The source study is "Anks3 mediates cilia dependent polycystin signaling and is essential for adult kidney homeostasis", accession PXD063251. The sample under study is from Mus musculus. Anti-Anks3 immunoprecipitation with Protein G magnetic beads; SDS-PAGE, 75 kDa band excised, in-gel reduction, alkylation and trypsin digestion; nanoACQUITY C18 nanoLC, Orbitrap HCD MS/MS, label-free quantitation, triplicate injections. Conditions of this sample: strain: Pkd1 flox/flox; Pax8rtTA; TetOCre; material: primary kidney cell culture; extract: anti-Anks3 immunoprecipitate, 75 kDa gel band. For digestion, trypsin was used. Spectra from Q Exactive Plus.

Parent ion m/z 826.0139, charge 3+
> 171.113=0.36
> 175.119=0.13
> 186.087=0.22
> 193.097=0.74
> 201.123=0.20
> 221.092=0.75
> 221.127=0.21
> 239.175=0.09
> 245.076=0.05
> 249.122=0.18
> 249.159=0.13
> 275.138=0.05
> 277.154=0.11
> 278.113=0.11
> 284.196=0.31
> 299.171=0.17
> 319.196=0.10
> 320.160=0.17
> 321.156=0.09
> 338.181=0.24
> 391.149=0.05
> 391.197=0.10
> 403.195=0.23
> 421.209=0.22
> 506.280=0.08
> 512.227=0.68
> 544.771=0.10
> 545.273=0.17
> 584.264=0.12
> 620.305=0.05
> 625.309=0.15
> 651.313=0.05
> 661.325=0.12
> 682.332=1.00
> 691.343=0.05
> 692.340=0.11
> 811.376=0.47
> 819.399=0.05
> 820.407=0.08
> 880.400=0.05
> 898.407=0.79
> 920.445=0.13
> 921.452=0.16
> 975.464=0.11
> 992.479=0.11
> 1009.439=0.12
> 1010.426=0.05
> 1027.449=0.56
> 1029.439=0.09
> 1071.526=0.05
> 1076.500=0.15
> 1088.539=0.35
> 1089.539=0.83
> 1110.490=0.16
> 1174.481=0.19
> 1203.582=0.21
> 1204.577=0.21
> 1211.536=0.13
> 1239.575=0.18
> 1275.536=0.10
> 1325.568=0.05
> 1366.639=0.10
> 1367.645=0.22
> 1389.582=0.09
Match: GYVTFTSSDENTM[Oxidation]ESEGLC[Propionamide]YR
Probability: 0.90
Mods: oxidation on M13 and propionamide on C19
Chemical formula: C103H154N26O41S2
Theoretical neutral mass: 2475.0206 Da
Share of listed intensity explained: 61%
Bond coverage: 14 of 20
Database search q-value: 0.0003
Protein match: Ankyrin repeat and SAM domain-containing protein 3 (Anks3, Q9CZK6)
Neutral mass: 2475.020 Da
Stretches of unproven order: G1-Y2, F5-E10
Fragment matches: 175.119 is y1 | 338.181 is y2 | 512.227 is y3 | 625.309 is y4 | 682.332 is y5 | 811.376 is y6 | 898.407 is y7 | 1027.449 is y8 | 1174.481 is y9 | 1275.536 is y10 | 1389.582 is y11 | 221.092 is b2 | 320.160 is b3 | 421.209 is b4 | 321.156 is y2-NH3 | 880.400 is y7-H2O | 1009.439 is y8-H2O | 1010.426 is y8-NH3 | 1110.490 is y9-CH4SO | 1211.536 is y10-CH4SO | 1325.568 is y11-CH4SO | 403.195 is b4-H2O | 651.313 is b6-H2O | 193.097 is a2 | 171.113 is internal-GL | 201.123 is internal-VT | 221.127 is internal-TF-CO | 245.076 is internal-DE | 249.122 is internal-TF